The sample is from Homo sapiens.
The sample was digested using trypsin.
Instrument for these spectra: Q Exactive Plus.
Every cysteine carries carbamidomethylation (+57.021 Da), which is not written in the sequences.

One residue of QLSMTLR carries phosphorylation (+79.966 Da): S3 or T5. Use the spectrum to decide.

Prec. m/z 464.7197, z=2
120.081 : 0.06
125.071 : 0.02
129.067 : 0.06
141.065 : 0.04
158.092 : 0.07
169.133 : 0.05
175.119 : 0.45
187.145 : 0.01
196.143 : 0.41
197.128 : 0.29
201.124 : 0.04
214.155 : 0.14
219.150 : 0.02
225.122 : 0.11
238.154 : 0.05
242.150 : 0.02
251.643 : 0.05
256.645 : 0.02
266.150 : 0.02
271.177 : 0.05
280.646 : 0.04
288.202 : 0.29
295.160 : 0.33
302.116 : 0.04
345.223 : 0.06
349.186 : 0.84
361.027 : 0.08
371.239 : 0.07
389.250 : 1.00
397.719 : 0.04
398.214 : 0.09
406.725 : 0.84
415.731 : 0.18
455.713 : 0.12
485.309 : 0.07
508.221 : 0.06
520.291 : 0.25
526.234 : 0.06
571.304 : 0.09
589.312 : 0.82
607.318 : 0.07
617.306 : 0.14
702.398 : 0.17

Checked against y3 at 389.250 and y4 at 520.291: S3 fits, no fit for T5. The modification is located at S3, i.e. QLS(+79.97)MTLR.

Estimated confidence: 99%
Peak identities:
  158.092 y1-NH3
  175.119 y1
  214.155 a2
  225.122 b2-NH3
  242.150 b2
  251.643 y4-H2O^2
  271.177 y2-NH3
  288.202 y2
  295.160 y5-H3PO4^2
  371.239 y3-H2O
  389.250 y3
  415.731 prec-H3PO4^2
  455.713 prec-H2O^2
  520.291 y4
  589.312 y5-H3PO4
  702.398 y6-H3PO4